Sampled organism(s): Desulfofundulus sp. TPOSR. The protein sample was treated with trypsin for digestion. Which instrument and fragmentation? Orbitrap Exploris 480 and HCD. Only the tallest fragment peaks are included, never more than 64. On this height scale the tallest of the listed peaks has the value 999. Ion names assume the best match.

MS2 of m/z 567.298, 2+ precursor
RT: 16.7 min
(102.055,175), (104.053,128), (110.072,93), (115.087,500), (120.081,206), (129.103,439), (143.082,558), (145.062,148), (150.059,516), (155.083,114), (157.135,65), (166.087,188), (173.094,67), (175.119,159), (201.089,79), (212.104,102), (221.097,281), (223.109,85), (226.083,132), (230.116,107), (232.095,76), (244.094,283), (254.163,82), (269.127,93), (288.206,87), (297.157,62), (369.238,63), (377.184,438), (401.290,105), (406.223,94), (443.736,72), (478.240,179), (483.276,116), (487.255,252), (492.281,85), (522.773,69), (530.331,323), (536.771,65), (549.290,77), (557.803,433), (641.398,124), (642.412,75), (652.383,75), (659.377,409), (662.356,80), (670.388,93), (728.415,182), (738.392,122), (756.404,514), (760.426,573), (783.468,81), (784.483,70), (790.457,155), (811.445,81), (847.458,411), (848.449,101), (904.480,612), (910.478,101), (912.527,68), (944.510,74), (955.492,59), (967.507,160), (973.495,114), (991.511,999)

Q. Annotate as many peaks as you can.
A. 175.119 (y1 +R), 288.206 (y2 +L), 401.290 (y3 +L), 530.331 (y4 +E), 659.377 (y5 +E), 760.426 (y6 +T), 847.458 (y7 +S), 904.480 (y8 +G), 991.511 (y9 +S), 143.082 (b2 +AA), 230.116 (b3 +S), 443.736 (y8-H2O²⁺), 973.495 (y9-H2O), 487.255 (y9-H2O²⁺), 522.773 (y10-H2O²⁺), 212.104 (b3-H2O), 269.127 (b4-H2O), 115.087 (a2), 145.062 (int(SG)), 232.095 (int(SGS)), 102.055 (imm(E))

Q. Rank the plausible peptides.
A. AASGSTEELLR
Est. probability: 0.99